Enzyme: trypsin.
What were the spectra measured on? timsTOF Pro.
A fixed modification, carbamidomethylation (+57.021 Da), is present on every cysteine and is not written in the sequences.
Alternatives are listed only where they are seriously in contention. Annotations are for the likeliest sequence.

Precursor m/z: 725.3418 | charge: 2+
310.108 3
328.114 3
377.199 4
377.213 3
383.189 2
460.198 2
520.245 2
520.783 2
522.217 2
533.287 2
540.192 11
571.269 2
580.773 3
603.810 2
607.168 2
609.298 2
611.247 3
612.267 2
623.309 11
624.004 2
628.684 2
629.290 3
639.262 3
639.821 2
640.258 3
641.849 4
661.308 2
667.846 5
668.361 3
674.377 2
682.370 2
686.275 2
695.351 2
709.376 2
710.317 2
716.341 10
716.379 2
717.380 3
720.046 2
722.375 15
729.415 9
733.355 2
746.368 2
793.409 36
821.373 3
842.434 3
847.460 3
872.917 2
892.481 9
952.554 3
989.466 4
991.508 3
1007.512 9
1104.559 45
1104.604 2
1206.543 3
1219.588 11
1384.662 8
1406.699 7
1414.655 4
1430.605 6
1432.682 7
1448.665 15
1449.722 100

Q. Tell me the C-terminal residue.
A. K (lysine).

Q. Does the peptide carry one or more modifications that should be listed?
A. Yes, report oxidation on M9.

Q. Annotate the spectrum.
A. b3-H2O (328.114), y3 (377.199), b5-H2O (540.192), y5 (623.309), b6-H2O (639.262), precursor-H2O^2+ (716.341), y6 (722.375), y7-CH4SO (729.415), y7 (793.409), y8 (892.481), y9 (1007.512), y10 (1104.559), y11 (1219.588)

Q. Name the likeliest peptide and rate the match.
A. ETDPDVAVM(+15.99)VTEK
Match probability: 0.99
Alternative assignments: n/a

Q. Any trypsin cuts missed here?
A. No.

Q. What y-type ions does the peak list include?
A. y3, y5, y6, y7, y8, y9, y10 and y11.

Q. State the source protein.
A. Mannan-binding lectin serine protease 2 (LOC106597909, A0A1S3QWE3, Salmo salar), residues 495 to 507; it is shared, with other genes numbering 1.

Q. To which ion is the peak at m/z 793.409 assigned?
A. The signal at m/z 793.409 corresponds to y7, namely the last 7 residues (AVMVTEK), charge 1+.